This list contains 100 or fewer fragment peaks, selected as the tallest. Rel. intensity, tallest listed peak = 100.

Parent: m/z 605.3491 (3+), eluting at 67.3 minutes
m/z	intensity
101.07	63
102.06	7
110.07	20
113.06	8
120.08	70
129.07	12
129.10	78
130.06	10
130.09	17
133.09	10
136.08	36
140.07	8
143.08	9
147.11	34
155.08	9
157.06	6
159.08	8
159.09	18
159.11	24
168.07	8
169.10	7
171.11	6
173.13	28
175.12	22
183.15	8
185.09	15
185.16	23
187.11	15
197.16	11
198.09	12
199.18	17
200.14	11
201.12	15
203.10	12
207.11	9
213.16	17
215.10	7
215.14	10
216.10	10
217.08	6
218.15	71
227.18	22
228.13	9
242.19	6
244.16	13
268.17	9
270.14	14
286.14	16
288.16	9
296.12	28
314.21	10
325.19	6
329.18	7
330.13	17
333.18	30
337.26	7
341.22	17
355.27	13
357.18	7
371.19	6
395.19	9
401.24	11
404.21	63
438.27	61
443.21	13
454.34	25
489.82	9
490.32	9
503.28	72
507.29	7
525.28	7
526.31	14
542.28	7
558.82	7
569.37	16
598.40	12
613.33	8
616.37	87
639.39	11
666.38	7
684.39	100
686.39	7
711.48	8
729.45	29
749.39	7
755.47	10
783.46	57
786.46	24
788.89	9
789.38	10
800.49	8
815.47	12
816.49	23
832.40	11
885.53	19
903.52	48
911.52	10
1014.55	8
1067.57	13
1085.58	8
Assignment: KLLVDDVQSSLLVADAK (confidence 99%)
Theoretical neutral mass: 1813.0197 Da | Error: +3.2 ppm | Cleavages seen: 15 of 16 | Observed mass: 1813.025 Da
Matched peaks: 684.39 b(6), 616.37 y(6), 129.10 y(1)-H2O, 503.28 y(5), 218.15 y(2), 404.21 y(4), 101.07 Imm-Q, 783.46 b(7), 903.52 y(9), 147.11 y(1), 333.18 y(3), 729.45 y(7), 454.34 b(4), 816.49 y(8), 185.16 internal-LV-CO, 227.18 internal-LL, 130.09 y(1)-NH3, 330.13 internal-VDD, 213.16 internal-LV, 199.18 internal-LL-CO, 569.37 b(5), 286.14 internal-VAD, 201.12 y(2)-NH3, 187.11 internal-VD-CO, 270.14 internal-SSL-H2O, 1067.57 b(10)-H2O, 355.27 b(3), 443.21 internal-LVDD, 198.09 internal-QS-H2O, 200.14 y(2)-H2O, 401.24 internal-SSLL, 216.10 internal-QS, 911.52 b(8), 314.21 internal-SLL, 288.16 internal-SSL, 228.13 internal-VQ, 1085.58 b(10), 1014.55 y(10)-NH3, 337.26 b(3)-H2O, 357.18 internal-VADA, 215.10 internal-VD, 666.38 b(6)-H2O, 507.29 y(10)-H2O^2, 171.11 internal-VA, 242.19 b(2)

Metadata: Organism: Drosophila melanogaster. The proteins had been digested by trypsin. Fragmentation: HCD; instrument: Q Exactive.